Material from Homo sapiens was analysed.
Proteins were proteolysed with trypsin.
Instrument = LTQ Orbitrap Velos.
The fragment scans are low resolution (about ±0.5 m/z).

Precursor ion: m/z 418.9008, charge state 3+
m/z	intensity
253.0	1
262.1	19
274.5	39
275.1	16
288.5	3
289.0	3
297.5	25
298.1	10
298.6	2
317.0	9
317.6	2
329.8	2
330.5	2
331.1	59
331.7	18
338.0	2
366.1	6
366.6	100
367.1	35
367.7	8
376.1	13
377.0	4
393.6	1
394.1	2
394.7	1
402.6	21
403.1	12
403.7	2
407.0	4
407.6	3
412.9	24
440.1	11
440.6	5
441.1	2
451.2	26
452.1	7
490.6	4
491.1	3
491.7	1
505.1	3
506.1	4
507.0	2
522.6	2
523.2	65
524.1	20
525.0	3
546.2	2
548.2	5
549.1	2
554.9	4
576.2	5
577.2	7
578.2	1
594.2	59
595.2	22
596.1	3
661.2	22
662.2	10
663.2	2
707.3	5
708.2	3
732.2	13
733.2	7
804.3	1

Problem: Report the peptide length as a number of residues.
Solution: 10 amino acid residues.

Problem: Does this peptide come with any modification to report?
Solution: No, none to report.

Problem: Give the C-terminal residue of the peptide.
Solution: Lysine, i.e. K.

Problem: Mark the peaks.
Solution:
y5²⁺	317.0
y6²⁺	366.6
y8³⁺	331.7
b3	376.1
b4	523.2
b9²⁺	554.9
y7²⁺ or b7²⁺	440.1
y6 or b6-H2O	732.2
precursor-H2O³⁺	412.9
b3 M+1	377.0
b4 M+1	524.1

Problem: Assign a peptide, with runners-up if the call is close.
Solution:
* DFIFVQKMVK, probability 90%

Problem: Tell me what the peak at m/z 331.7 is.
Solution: That's y8³⁺ at m/z 331.7, in other words the last 8 residues (IFVQKMVK), charge 3+.

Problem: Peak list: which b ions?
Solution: b3, b4 and b9.